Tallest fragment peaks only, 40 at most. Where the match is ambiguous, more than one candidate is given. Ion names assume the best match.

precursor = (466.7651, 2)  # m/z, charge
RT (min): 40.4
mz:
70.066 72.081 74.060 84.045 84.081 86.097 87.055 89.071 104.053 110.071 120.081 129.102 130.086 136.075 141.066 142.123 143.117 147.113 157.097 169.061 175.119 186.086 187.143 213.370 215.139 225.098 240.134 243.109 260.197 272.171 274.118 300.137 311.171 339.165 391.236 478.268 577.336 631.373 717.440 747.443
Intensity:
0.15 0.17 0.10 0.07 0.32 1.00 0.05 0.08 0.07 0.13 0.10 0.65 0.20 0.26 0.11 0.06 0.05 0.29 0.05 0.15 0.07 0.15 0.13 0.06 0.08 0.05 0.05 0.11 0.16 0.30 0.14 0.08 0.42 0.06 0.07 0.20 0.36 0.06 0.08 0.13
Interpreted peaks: y1 at 147.113 | y2 at 260.197 | y3 at 391.236 | y4 at 478.268 | y5 at 577.336 | y7 at 747.443 | b2 at 186.086 | b3 at 243.109 | y1-H2O at 129.102 | y1-NH3 at 130.086 | b2-NH3 at 169.061 | b3-H2O at 225.098 | b4-NH3 at 339.165 | imm V at 72.081 | imm K-NH3 at 84.081 | imm L/I at 86.097 | imm N at 87.055 | imm M at 104.053
Candidate: ANGLVSMIK (99%)
Modified residues: none | Bond coverage: 7 of 8 | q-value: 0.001 | Measured neutral mass: 931.516 Da

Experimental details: Material from Maribacter sp. MAR_2009_72 was analysed. The study asks how particle-associated Maribacter strains degrade laminarin without a canonical polysaccharide utilization locus. Maribacter sp. MAR_2009_72 was grown on limiting casamino acids alone or with added laminarin, glucose or galactose, in triplicate cultures, and whole-cell proteomes were compared. Conditions of this sample: strain: MAR_2009_72 (DSM 29384); material: cells; medium: HaHa_100V with 0.3 g/L casamino acids; treatment: galactose; dose: 2 g/L; time: harvest at OD600 0.25. The sample was digested using trypsin. MS2 spectra: HCD, acquired on Q Exactive HF.